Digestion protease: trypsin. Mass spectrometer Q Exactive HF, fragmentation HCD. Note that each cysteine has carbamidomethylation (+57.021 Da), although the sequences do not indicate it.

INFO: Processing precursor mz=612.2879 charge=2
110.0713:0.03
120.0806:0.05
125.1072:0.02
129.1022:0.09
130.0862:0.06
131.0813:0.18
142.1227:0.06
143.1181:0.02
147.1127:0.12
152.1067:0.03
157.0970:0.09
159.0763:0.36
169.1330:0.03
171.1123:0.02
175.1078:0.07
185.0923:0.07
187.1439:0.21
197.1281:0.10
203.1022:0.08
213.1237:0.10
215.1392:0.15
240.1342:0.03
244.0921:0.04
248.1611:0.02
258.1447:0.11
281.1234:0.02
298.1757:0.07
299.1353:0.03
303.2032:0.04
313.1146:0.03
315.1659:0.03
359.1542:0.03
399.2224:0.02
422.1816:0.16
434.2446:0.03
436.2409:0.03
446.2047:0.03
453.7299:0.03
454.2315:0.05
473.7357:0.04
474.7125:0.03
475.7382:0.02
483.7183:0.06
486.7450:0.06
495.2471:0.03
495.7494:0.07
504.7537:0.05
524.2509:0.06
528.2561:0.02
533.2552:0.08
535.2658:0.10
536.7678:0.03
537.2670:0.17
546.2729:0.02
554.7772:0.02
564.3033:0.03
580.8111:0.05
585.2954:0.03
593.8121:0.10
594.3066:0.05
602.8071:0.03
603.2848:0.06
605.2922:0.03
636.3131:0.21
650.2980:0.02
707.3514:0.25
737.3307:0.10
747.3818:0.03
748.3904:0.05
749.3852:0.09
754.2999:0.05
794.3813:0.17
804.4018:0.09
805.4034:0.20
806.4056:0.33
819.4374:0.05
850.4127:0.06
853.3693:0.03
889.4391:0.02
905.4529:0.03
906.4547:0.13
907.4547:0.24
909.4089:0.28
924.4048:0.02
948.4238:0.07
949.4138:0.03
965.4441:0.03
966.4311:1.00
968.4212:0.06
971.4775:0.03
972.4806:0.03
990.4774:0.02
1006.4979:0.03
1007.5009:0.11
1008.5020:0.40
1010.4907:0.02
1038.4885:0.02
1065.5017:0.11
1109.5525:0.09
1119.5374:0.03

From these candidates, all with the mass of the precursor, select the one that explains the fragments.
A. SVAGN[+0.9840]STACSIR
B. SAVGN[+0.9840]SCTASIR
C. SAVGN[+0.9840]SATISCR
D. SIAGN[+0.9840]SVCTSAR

Candidate C.

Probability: 99%
Assigned peaks:
966.43  y9+
159.08  b2+
909.41  y8+
707.35  y6+
636.31  y5+
187.14  int. TI-CO
131.08  a2+
794.38  y7+
422.18  y3+
215.14  int. TI
258.14  b3+
1065.50  y10+
535.27  y4+
197.13  int. TI-H2O
129.10  int. VG-CO
157.10  int. VG
533.26  y10++
948.42  y9-H2O+
483.72  y9++
603.28  p-H2O++
524.25  y10-H2O++
315.17  b4+
359.15  int. VGN[+0.9840]S
446.20  y8-H2O++
474.71  y9-H2O++
240.13  b3-H2O+
143.12  int. AV-CO
171.11  int. AV